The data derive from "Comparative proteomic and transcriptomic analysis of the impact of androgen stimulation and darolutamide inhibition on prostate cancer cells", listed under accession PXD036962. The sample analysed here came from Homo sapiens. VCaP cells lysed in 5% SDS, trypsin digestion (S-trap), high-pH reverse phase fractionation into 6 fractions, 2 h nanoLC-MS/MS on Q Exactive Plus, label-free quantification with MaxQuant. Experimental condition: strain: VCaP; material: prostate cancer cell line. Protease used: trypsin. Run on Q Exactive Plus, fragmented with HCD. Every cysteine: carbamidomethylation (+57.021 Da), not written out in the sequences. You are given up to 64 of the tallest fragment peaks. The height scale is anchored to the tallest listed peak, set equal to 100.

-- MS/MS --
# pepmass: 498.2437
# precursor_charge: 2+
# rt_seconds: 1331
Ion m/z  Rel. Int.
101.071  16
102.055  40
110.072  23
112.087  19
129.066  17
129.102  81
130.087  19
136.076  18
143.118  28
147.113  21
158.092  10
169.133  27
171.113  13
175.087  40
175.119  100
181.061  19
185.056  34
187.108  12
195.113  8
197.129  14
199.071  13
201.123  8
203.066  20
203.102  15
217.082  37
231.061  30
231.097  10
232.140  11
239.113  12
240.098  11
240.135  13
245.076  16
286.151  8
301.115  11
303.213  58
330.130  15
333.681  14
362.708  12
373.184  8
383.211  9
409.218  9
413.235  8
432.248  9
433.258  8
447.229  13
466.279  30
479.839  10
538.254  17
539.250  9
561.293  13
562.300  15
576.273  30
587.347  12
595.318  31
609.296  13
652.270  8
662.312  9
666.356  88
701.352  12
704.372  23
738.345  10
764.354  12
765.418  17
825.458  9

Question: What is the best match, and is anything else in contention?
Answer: DDVAEYKR
Certainty: 99%
Lower-ranked matches: nothing close

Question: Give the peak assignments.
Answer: {"102.06": "imm(E)", "112.09": "imm(R-NH3)", "136.08": "imm(Y)", "158.09": "y1-NH3", "175.12": "y1", "203.07": "a2", "231.06": "b2", "303.21": "y2", "330.13": "b3", "333.68": "y5(2+)", "383.21": "y6(2+)", "466.28": "y3", "595.32": "y4", "666.36": "y5", "765.42": "y6"}

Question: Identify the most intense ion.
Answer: m/z 175.119 corresponds to y1, i.e. the last residue (R), charge 1+.

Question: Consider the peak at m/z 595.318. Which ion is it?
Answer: The signal at m/z 595.318 is annotated y4: the last 4 residues (EYKR), charge 1+.

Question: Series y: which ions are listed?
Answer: y1, y2, y3, y4, y5 and y6.

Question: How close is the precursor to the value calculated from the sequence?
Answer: The calculated value is m/z 498.2433, and the resulting error is +0.9 ppm.